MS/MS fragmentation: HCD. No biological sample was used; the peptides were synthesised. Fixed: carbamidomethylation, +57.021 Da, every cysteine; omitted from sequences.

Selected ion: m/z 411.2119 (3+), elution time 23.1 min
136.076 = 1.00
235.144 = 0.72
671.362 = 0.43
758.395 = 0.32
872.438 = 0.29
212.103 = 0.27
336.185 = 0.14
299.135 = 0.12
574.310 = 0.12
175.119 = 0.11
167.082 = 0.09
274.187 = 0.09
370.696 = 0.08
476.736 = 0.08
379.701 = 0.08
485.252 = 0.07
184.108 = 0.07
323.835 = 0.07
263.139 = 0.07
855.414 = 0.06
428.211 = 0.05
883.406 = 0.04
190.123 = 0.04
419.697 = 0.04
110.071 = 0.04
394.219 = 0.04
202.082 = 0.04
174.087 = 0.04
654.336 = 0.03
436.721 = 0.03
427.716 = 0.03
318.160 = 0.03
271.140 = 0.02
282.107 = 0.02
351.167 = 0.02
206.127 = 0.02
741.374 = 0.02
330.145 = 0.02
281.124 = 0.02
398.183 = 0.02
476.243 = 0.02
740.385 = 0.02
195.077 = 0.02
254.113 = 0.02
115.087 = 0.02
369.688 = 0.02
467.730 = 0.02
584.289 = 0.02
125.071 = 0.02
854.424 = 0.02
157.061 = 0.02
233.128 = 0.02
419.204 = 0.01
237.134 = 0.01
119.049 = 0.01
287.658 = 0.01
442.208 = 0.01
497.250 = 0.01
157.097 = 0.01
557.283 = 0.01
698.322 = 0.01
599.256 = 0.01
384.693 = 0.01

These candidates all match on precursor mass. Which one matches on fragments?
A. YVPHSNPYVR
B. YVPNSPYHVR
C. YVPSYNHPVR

(B)

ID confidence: 99%
Peak assignments: y1 = 175.119 | y2 = 274.187 | y3++ = 206.127 | y4 = 574.310 | y4++ = 287.658 | y5 = 671.362 | y5++ = 336.185 | y6 = 758.395 | y6++ = 379.701 | y7 = 872.438 | y7++ = 436.721 | y8++ = 485.252 | y8+++ = 323.835 | b2 = 263.139 | y3-NH3 = 394.219 | y4-NH3 = 557.283 | y5-NH3 = 654.336 | y6-H2O = 740.385 | y6-NH3 = 741.374 | y6-H2O++ = 370.696 | y7-H2O = 854.424 | y7-NH3 = 855.414 | y7-H2O++ = 427.716 | y7-NH3++ = 428.211 | y8-H2O++ = 476.243 | y8-NH3++ = 476.736 | a2 = 235.144 | int NS-CO = 174.087 | int PN-CO = 184.108 | int NS = 202.082 | int PN = 212.103 | int HV = 237.134 | int PNS-H2O = 281.124 | int PNS = 299.135 | int PYH = 398.183 | int PYHV = 497.250 | imm H = 110.071 | imm Y = 136.076